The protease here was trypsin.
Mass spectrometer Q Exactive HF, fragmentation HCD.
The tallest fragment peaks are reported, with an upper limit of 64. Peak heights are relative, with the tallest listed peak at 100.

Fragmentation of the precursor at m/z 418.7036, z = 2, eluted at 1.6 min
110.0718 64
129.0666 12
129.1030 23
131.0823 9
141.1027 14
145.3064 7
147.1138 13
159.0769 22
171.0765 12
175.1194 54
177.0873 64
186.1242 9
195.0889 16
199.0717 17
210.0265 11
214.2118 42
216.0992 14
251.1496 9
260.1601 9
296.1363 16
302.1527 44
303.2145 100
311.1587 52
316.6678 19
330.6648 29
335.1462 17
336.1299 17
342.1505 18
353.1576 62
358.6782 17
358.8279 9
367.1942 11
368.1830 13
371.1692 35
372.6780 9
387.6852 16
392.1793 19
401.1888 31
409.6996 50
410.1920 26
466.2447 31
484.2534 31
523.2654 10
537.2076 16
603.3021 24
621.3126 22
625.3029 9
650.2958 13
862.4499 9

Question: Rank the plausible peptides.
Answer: TNHIGHTG (near certain)

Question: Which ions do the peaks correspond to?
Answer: 110.07 (imm(H)); 159.08 (y2-H2O+); 177.09 (y2+); 195.09 (int(GH)); 199.07 (b2-NH3+); 216.10 (b2+); 251.15 (int(HI)); 296.14 (y3-H2O+); 302.15 (y6-H2O++); 311.16 (y6++); 330.66 (b6++); 335.15 (b3-H2O+); 336.13 (b3-NH3+); 353.16 (b3+); 368.18 (y7++); 371.17 (y4+); 372.68 (b7-NH3++); 409.70 (precursor-H2O++); 410.19 (precursor-NH3++); 466.24 (b4+); 484.25 (y5+); 523.27 (b5+); 603.30 (y6-H2O+); 621.31 (y6+)

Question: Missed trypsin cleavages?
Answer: It has none.

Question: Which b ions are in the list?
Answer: b2, b3, b4, b5 and b6.

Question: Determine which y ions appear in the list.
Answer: y2, y4, y5, y6 and y7.